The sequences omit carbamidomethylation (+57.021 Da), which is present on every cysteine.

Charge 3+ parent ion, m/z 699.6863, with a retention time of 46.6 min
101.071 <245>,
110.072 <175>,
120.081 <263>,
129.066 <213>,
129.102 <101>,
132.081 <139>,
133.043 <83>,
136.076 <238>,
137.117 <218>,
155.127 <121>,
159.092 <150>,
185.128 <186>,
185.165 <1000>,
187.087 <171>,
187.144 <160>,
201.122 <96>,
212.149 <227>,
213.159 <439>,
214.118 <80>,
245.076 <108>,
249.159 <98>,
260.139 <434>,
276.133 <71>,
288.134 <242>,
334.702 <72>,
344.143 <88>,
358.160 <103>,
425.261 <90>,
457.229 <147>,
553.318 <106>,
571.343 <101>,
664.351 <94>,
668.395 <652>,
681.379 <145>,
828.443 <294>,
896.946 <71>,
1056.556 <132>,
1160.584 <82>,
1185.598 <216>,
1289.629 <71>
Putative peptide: TWQALAHEYNSQPSVSLR[+10.0083] [80%]
Assignments: 185.128 (y1), 571.343 (y5), 668.395 (y6), 334.702 (y6(2+)), 1160.584 (y10), 1289.629 (y11), 288.134 (b2), 896.946 (y16-NH3(2+)), 260.139 (a2), 101.071 (imm. Q), 110.072 (imm. H), 136.076 (imm. Y), 159.092 (imm. W)

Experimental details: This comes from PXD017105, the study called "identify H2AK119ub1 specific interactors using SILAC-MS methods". Source organism: Homo sapiens. Sample conditions: strain: HEK293T; material: nuclear extract pull-down; extract: mononucleosome pull-down, in-gel digest; bait: H2AK119ub1 mononucleosome and unmodified H2A mononucleosome mixed. The protease here was trypsin. Instrument: Q Exactive (fragmentation by HCD).